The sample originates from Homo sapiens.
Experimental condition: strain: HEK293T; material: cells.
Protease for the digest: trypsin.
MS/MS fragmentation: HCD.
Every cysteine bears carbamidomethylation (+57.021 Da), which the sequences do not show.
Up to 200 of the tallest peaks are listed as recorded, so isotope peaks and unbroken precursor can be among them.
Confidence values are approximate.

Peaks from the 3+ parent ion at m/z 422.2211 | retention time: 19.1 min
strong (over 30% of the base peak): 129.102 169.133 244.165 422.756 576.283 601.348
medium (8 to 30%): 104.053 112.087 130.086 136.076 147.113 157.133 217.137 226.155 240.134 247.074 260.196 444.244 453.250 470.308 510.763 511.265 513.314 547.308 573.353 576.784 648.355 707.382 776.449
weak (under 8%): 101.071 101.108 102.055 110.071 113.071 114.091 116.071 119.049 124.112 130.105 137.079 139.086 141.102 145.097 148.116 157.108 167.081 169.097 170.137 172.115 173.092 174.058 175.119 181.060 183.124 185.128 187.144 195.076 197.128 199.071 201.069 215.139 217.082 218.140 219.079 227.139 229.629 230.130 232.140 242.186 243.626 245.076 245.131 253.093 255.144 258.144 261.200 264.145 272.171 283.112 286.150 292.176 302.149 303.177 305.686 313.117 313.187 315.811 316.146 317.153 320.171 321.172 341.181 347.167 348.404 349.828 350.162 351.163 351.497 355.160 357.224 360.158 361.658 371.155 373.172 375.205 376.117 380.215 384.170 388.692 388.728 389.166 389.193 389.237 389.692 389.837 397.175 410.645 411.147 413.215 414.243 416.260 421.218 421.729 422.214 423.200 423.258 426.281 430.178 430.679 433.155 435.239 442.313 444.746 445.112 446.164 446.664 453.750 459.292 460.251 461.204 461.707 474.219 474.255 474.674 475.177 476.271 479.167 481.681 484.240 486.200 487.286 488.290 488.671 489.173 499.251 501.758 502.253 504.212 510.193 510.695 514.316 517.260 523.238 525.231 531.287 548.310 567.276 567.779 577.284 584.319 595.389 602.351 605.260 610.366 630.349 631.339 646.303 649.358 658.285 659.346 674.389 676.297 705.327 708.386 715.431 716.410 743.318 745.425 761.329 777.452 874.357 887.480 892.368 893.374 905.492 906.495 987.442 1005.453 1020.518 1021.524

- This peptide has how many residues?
  Number of residues: 11.

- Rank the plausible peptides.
  IMDEKTASELK
Match confidence: high

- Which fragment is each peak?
  129.102 [y1-H2O] | 576.283 [y10(2+)] | 147.113 [y1] | 648.355 [y6] | 217.137 [a2] | 510.763 [y9(2+)] | 260.196 [y2] | 104.053 [M immonium] | 576.784 [y10(2+) isotope] | 444.244 [y8-H2O(2+)] | 130.086 [y1-NH3] | 547.308 [y5] | 776.449 [y7] | 453.250 [y8(2+)] | 511.265 [y9(2+) isotope] | 630.349 [y6-H2O] | 476.271 [y4] | 649.358 [y6 isotope] | 1020.518 [y9] | 444.746 [y8-H2O(2+) isotope] | 388.728 [y7(2+)] | 567.276 [y10-H2O(2+)] | 905.492 [y8] | 245.131 [b2] | 502.253 [y9-NH3(2+)] | 453.750 [y8(2+) isotope] | 376.117 [int(MDE)] | 777.452 [y7 isotope] | 102.055 [E immonium] | 389.237 [y3] | 501.758 [y9-H2O(2+)] | 242.186 [y2-H2O] | 389.166 [int(TASE)] | 548.310 [y5 isotope] | 360.158 [b3] | 474.219 [int(DEKT)] | 567.779 [y10-H2O(2+) isotope] | 577.284 [y10(2+) 2nd isotope] | 1021.524 [y9 isotope] | 101.108 [K immonium] | 504.212 [int(MDEK)] | 261.200 [y2 isotope] | 130.105 [y1-H2O isotope] | 373.172 [int(DEK)] | 218.140 [a2 isotope] | 906.495 [y8 isotope] | 380.215 [y7-NH3(2+)] | 355.160 [int(DEK-H2O)] | 887.480 [y8-H2O] | 1005.453 [b9] | 148.116 [y1 isotope] | 987.442 [b9-H2O]

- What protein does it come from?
  Transcription initiation factor TFIID subunit 5 (TAF5, Q15542), residues 527 to 537.